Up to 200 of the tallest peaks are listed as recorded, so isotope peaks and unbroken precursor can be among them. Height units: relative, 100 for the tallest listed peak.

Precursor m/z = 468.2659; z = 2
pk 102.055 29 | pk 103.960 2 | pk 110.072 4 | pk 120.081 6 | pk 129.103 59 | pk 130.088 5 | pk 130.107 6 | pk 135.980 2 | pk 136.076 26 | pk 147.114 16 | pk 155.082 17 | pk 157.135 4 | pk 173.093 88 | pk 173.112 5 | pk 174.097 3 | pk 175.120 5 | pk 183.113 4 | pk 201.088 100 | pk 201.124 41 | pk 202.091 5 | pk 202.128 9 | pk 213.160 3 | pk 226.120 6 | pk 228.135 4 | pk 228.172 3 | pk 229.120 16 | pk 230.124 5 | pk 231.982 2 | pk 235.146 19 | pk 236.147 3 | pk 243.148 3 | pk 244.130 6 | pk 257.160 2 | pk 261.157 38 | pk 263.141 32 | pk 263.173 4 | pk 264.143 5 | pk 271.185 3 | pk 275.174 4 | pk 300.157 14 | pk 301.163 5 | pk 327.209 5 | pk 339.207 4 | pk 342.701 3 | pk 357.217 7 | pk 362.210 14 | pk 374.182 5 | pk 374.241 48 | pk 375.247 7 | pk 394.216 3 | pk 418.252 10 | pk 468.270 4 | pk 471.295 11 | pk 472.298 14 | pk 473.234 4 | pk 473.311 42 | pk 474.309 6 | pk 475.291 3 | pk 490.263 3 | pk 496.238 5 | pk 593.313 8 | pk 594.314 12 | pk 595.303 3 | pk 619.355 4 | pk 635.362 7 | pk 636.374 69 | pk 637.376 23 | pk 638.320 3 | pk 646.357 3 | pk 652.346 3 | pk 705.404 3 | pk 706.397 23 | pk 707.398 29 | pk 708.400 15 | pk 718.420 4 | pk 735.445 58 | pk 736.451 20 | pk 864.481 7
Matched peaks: 147.11 (y1), 261.16 (y2), 374.24 (y3), 473.31 (y4), 636.37 (y5), 735.45 (y6), 864.48 (y7), 201.09 (b2), 300.16 (b3), 129.10 (y1-H2O), 130.09 (y1-NH3), 243.15 (y2-H2O), 244.13 (y2-NH3), 357.22 (y3-NH3), 619.36 (y5-NH3), 718.42 (y6-NH3), 173.09 (a2), 201.12 (int. EV-CO), 213.16 (int. VL), 228.14 (int. LN), 229.12 (int. EV), 235.15 (int. VY-CO), 263.14 (int. VY), 362.21 (int. VYV), 475.29 (int. VYVL), 102.06 (Imm-E), 136.08 (Imm-Y), 130.11 (y1-H2O isotope), 174.10 (a2 isotope), 202.09 (b2 isotope), 202.13 (int. EV-CO isotope), 230.12 (int. EV isotope), 236.15 (int. VY-CO isotope), 264.14 (int. VY isotope), 301.16 (b3 isotope), 375.25 (y3 isotope), 474.31 (y4 isotope), 637.38 (y5 isotope), 736.45 (y6 isotope)
Proposed sequence: AEVYVLNK
Probability correct: 0.99
Modifications: none
Elemental formula: C43H70N10O13
Calculated mass: 934.5124 Da
Mass error: +5.2 ppm
Backbone bonds with an ion: 7 of 7
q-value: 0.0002
Protein: Elongation factor Tu (tuf, A0A4P6HN18)
Precursor neutral mass: 934.517 Da
Order not fixed by the main ion series: none

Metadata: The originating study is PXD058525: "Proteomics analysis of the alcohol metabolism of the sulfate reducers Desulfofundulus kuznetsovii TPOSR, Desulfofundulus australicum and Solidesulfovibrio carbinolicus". Recorded for this sample: material: cells; genotype: wild type; treatment: electron donor: ethanol; dose: 20 mM; medium: sulfate basal medium with cobalt and vitamin B12; time: mid-exponential phase. Enzyme: trypsin. Spectra were acquired by HCD fragmentation; the instrument was Orbitrap Exploris 480.